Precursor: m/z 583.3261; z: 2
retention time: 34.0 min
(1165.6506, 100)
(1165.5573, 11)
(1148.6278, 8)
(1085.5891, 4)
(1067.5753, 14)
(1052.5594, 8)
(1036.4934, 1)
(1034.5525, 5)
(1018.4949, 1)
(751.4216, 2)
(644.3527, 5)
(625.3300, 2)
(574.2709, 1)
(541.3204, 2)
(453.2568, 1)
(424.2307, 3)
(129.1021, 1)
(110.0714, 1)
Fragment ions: 625.3300 [y5] | 541.3204 [b4] | 453.2568 [b7^2+] | 1034.5525 [b8] | 751.4216 [b6-NH3] | 1165.6506 [p] | 110.0714 [H immonium]
Candidates:
#1 RIRDVQHEL, 90%
Formula: C49H84N18O15; Theoretical neutral mass: 1164.6364 Da; Mass error: +1.1 ppm; Cleavages seen: 3 of 8; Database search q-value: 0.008; Measured neutral mass: 1164.638 Da; Order not fixed by the main ion series: R1-D4, V5-H7

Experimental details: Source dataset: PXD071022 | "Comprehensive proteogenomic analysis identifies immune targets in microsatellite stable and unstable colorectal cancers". Derived from Homo sapiens. Recorded for this sample: material: primary tumor tissue (colon); clinical group: colorectal adenocarcinoma; extract: HLA class I peptides (W6/32 immunoprecipitation). These are peptides measured without any protease digest. The mass spectrometer used for acquisition was Orbitrap Ascend.